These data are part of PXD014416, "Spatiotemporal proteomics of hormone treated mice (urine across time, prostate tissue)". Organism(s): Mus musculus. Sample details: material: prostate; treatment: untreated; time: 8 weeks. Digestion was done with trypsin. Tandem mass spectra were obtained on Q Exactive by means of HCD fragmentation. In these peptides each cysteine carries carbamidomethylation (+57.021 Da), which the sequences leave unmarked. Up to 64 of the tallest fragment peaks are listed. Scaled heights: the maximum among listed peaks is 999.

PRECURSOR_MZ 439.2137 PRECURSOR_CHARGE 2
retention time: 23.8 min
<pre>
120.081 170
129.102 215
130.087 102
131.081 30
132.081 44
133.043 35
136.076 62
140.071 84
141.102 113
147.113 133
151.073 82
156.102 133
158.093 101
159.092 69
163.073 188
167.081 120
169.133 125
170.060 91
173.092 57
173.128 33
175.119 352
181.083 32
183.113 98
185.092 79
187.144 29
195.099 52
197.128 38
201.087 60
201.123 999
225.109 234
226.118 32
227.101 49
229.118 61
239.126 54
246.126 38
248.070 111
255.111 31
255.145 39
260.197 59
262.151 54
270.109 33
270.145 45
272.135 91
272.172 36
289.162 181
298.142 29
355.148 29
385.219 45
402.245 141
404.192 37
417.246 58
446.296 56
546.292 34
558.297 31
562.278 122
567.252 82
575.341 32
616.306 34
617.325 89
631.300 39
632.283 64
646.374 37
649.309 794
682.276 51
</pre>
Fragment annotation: 133.043 = imm C(cam); 158.093 = y1-17; 175.119 = y1; 201.123 = a2; 229.118 = b2; 248.070 = SC internal; 272.135 = y2-17; 289.162 = y2; 298.142 = b3-18; 385.219 = y3-17; 402.245 = y3; 562.278 = y4; 631.300 = y5-18; 632.283 = y5-17; 649.309 = y5
Interpretation: DISCLNR
Conf.: 99%
Runners-up: none found
Modified residues: only the fixed ones
Calculated mass: 876.4124 Da
Intensity explained: 47%
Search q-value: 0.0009
From protein: Mitochondrial import inner membrane translocase subunit TIM50 (Timm50, Q9D880)
Taxon: Mus musculus
Order not shown by the fragments: D1-I2